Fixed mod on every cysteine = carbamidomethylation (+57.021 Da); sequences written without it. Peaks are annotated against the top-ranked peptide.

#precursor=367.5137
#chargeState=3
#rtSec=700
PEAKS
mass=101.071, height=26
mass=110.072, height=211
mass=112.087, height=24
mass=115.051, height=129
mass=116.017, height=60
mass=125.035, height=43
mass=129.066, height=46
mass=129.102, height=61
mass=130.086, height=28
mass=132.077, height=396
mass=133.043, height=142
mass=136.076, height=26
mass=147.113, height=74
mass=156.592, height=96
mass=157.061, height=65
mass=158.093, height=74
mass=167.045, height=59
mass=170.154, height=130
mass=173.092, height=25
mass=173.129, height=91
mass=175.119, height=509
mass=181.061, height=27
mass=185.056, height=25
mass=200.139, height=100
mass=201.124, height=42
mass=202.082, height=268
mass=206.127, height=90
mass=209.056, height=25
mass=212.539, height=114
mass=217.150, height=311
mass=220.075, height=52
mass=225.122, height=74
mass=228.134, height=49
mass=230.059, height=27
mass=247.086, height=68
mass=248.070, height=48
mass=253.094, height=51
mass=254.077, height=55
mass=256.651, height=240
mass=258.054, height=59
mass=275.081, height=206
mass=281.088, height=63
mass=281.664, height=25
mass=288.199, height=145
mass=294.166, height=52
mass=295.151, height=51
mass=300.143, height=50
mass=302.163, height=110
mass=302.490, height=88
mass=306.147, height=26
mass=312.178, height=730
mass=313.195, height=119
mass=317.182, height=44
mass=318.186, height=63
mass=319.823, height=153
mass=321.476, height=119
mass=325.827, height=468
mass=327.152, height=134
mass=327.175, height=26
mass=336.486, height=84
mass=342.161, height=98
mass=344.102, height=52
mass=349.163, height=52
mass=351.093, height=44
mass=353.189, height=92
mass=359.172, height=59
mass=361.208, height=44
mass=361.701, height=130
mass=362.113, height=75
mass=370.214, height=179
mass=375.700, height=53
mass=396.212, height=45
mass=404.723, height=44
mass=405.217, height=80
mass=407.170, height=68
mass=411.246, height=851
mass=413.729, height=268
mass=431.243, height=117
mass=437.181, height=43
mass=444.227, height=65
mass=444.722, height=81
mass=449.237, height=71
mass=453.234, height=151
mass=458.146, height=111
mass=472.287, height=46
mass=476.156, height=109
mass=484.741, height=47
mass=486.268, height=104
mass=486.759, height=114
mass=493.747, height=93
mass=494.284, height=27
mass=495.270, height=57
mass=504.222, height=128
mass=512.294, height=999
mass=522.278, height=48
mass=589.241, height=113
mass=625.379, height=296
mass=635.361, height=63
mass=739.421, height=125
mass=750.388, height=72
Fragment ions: {"175.119": "y(1) +R", "312.178": "y(2) +H", "156.592": "y(2)^2+", "411.246": "y(3) +V", "206.127": "y(3)^2+", "512.294": "y(4) +T", "256.651": "y(4)^2+", "625.379": "y(5) +L", "313.195": "y(5)^2+", "739.421": "y(6) +N", "370.214": "y(6)^2+", "413.729": "y(7)^2+ +S", "493.747": "y(8)^2+ +C", "275.081": "b(2) +NC", "362.113": "b(3) +S", "476.156": "b(4) +N", "589.241": "b(5) +L", "158.093": "y(1)-NH3", "294.166": "y(2)-H2O", "295.151": "y(2)-NH3", "494.284": "y(4)-H2O", "495.270": "y(4)-NH3", "361.208": "y(6)-H2O^2+", "361.701": "y(6)-NH3^2+", "404.723": "y(7)-H2O^2+", "405.217": "y(7)-NH3^2+", "484.741": "y(8)-H2O^2+", "258.054": "b(2)-NH3", "344.102": "b(3)-H2O", "458.146": "b(4)-H2O", "247.086": "a(2)", "173.129": "internal-TV-CO", "200.139": "internal-NL-CO", "201.124": "internal-TV", "202.082": "internal-SN", "220.075": "internal-CS-CO", "228.134": "internal-NL", "230.059": "internal-CS-H2O", "248.070": "internal-CS", "110.072": "immonium H", "112.087": "immonium R-NH3", "133.043": "immonium C(cam)"}
Peptide matches: {"NCSNLTVHR": 0.99}
Elemental formula: C43H73N17O15S | Precursor mass error: -0.0 ppm | Measured neutral mass: 1099.519 Da | Residues whose order the peaks leave open: none

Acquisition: Material from Homo sapiens was analysed. Proteins were cut into peptides with trypsin. How were the ions fragmented? By HCD.